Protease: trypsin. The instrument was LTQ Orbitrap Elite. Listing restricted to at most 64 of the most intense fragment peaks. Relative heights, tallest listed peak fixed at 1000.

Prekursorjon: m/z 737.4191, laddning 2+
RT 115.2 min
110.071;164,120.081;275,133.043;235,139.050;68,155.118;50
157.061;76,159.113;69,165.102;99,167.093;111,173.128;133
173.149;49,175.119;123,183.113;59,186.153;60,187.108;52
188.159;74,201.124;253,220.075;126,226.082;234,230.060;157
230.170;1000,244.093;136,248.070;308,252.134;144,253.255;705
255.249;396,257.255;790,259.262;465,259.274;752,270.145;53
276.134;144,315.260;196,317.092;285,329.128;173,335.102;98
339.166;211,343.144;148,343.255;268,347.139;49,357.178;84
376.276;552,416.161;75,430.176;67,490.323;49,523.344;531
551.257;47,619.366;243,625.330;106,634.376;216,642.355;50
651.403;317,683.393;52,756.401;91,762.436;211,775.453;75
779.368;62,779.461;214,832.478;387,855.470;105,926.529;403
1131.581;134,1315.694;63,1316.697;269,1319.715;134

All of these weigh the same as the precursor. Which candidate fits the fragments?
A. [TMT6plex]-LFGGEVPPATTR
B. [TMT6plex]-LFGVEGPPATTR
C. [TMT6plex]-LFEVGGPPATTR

Option C: [TMT6plex]-LFEVGGPPATTR.

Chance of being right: 99%
Marked peaks: 120.081 [imm. F], 175.119 [y1+], 230.170 [intact tag], 315.260 [a1+], 343.255 [b1+], 490.323 [b2+], 619.366 [b3+], 625.330 [y6-NH3+], 642.355 [y6+], 756.401 [y8+], 775.453 [b5+], 832.478 [b6+], 855.470 [y9+], 1131.581 [y11+]